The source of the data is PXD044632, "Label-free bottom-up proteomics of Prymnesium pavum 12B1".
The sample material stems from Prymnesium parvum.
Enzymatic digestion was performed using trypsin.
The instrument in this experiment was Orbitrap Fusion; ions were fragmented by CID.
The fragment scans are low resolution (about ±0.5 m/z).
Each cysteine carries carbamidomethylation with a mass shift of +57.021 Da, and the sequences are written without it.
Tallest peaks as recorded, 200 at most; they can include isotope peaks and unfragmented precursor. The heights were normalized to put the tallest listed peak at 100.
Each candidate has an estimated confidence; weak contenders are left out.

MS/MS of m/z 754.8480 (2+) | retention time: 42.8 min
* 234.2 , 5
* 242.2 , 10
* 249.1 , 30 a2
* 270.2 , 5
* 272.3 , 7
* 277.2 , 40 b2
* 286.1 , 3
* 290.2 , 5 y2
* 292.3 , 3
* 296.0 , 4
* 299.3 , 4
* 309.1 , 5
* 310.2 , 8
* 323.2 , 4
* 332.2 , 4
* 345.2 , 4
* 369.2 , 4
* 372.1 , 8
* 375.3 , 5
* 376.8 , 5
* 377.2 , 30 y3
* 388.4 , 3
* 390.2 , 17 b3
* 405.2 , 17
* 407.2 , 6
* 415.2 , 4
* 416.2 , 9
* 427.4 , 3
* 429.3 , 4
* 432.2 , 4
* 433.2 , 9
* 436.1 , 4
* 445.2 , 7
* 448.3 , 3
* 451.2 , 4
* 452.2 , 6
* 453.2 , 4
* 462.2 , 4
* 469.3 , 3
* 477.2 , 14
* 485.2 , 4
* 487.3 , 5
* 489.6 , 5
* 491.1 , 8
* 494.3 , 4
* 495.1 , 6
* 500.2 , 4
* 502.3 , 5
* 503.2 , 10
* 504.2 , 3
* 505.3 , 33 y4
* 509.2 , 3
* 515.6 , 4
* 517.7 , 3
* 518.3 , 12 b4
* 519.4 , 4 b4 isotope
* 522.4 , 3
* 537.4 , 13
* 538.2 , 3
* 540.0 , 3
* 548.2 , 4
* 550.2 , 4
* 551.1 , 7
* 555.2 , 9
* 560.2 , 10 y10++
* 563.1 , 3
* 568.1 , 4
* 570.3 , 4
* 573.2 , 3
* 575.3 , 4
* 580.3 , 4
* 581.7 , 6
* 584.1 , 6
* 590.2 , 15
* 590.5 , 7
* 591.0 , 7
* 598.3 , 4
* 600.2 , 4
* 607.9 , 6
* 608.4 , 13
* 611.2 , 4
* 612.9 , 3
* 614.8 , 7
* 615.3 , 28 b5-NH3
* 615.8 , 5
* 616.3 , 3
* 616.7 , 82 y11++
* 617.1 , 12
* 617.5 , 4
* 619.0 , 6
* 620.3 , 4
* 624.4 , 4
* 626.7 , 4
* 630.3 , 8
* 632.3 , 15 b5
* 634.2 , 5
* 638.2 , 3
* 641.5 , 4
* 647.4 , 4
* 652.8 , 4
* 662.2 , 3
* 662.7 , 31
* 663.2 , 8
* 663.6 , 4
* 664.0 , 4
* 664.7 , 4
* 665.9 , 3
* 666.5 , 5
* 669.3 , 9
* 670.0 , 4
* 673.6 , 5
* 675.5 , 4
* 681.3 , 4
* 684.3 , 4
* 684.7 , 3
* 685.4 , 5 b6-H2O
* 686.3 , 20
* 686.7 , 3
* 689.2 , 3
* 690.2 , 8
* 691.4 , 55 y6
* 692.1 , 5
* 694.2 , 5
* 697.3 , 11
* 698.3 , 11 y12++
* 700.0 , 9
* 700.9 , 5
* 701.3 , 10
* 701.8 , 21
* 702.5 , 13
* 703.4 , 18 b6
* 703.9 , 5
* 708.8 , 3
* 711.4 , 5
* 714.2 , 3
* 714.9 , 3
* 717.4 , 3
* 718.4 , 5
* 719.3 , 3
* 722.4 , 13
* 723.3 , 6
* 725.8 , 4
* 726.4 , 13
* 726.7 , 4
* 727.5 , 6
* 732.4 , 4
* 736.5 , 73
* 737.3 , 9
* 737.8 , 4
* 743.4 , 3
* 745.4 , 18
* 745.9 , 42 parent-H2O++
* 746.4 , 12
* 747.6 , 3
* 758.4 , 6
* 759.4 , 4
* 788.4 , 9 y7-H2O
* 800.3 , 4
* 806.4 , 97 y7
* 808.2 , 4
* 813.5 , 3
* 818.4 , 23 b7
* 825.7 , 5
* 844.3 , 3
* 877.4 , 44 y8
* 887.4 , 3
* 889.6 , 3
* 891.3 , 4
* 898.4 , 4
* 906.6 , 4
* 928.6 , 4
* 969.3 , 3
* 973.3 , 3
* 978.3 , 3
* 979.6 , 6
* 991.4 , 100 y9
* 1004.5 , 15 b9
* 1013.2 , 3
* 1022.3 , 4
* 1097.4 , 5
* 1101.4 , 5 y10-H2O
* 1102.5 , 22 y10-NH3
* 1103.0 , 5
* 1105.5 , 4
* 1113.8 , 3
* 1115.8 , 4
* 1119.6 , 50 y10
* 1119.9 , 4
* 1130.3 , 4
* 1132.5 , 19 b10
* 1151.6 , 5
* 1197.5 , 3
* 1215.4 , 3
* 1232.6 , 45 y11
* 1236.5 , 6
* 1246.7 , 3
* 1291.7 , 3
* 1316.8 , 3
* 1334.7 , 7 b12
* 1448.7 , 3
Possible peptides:
1) IYLQNADGEQSDR: 0.99
PTMs: none | Theoretical neutral mass: 1507.6903 Da | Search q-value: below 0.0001 | Source protein: Transcription elongation factor SPT5 (AB1Y20_018101, A0AB34JMG0) | Residues: 339-351 | Neutral mass: 1507.681 Da | Residues whose order the peaks leave open: G8-E9